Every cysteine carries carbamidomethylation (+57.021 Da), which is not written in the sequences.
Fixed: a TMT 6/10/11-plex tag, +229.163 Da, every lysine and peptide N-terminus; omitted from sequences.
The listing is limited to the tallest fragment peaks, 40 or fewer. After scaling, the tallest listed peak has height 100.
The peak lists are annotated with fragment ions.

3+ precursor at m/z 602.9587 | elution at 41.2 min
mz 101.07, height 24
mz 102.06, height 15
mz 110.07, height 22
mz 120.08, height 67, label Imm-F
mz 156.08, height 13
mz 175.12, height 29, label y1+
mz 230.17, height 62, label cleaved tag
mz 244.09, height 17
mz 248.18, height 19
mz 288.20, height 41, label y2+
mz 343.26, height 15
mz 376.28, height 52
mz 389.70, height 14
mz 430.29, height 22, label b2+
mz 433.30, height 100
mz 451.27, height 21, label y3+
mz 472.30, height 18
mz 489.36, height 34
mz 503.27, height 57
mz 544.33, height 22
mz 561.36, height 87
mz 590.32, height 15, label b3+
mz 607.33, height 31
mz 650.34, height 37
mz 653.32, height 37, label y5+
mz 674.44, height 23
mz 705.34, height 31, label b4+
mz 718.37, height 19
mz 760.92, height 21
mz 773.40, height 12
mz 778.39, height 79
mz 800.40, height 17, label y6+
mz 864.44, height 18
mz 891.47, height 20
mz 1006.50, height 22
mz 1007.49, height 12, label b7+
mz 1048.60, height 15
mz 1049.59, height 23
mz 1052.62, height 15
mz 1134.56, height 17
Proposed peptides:
* SICDTSNFSDYIR [confident, 99%]
Elemental formula: C74[13C]4H120N19[15N]O27S | Calculated mass: 1805.8457 Da | Intensity explained: 29% | From protein: Ubiquitin-like modifier-activating enzyme 1 (Uba1, Q5U300) | Location: 276-288 | Organism: Rattus norvegicus | Specificity: one end was not made by the enzyme | Order not fixed by the main ion series: S1-I2, T5-N7, S9-D10

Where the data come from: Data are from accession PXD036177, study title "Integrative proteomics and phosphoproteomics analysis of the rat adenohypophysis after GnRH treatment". The sample was sourced from Rattus norvegicus. Recorded for this sample: material: adenohypophysis; multiplexed conditions: negative control and GnRH (gonadorelin) treated. Peptides were produced with trypsin as the protease. These are HCD spectra acquired on Q Exactive HF.